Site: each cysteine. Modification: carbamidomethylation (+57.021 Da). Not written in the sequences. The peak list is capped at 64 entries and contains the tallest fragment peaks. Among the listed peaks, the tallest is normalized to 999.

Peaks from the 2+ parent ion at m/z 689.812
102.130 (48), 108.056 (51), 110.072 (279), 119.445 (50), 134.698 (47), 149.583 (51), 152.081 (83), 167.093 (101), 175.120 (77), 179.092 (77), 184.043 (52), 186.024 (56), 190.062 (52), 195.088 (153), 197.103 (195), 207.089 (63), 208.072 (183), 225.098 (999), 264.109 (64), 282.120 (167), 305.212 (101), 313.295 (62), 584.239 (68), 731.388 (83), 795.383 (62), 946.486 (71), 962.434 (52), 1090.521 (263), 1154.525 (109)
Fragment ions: 225.098 (b2), 110.072 (Imm-H), 1090.521 (y10-CH4SO), 197.103 (a2), 282.120 (b3), 195.088 (internal HG), 1154.525 (y10), 167.093 (internal HG-CO), 731.388 (y6-CH4SO), 175.120 (y1), 584.239 (b6), 264.109 (b3-H2O), 207.089 (b2-H2O), 795.383 (y6)
Top hit: SHGSTNPYNM(ox)VR
Estimated probability: 0.90
Mods: oxidation on M10
Chemical formula: C56H87N19O20S
Matched intensity: 72%
Bond coverage: 4 of 11
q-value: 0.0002
Protein: Small ribosomal subunit protein uS5 (rpsE, Q0K636)
Measured neutral mass: 1377.609 Da
Residues whose order the peaks leave open: S1-H2, S4-N6, P7-V11

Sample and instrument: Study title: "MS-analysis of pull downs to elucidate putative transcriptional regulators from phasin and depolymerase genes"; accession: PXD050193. The sample was sourced from Cupriavidus necator H16. Sample conditions: strain: Re2058/pCB113 (derived from H16); material: promoter pull-down eluate from crude protein extract; medium: mineral salts medium with canola oil and urea; treatment: promoter DNA pull-down. Proteins were subjected to digestion with trypsin. Instrument for these spectra: Q Exactive HF. The software merged each recognised isotope cluster into one peak at charge 1.